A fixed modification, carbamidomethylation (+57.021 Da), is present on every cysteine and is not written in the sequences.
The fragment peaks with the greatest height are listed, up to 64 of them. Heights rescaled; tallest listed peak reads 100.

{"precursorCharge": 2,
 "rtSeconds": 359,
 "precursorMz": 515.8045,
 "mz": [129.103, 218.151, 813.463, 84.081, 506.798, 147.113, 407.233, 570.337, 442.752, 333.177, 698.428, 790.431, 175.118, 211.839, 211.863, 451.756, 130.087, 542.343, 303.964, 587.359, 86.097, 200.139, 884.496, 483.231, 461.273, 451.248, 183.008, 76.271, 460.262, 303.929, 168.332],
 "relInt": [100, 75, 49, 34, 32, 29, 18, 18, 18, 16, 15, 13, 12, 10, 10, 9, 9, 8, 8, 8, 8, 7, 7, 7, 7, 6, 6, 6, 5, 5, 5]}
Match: RGATAIKDAK - 90%
Mods: none; Theoretical neutral mass: 1029.5931 Da; Mass error: +1.3 ppm; Bond coverage: 4 of 9; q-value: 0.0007; Protein match: Phosphoglycerate mutase 2 (Pgam2, O70250); Location: 40-49; Protein's organism: Mus musculus; Observed mass: 1029.594 Da
Matched peaks: 84.081 -> immonium K-NH3 | 86.097 -> immonium L/I | 129.103 -> y1-H2O | 130.087 -> y1-NH3 | 147.113 -> y1 | 200.139 -> y2-H2O | 218.151 -> y2 | 333.177 -> y3 | 407.233 -> b8++ | 442.752 -> b9++ | 461.273 -> y4 | 506.798 -> prec-H2O++ | 542.343 -> a6 | 570.337 -> b6 | 698.428 -> b7 | 813.463 -> b8 | 884.496 -> b9

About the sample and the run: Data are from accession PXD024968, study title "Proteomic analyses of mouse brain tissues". The sample was taken from Mus musculus. Digestion enzyme: trypsin. Instrument and fragmentation method: Q Exactive HF, HCD.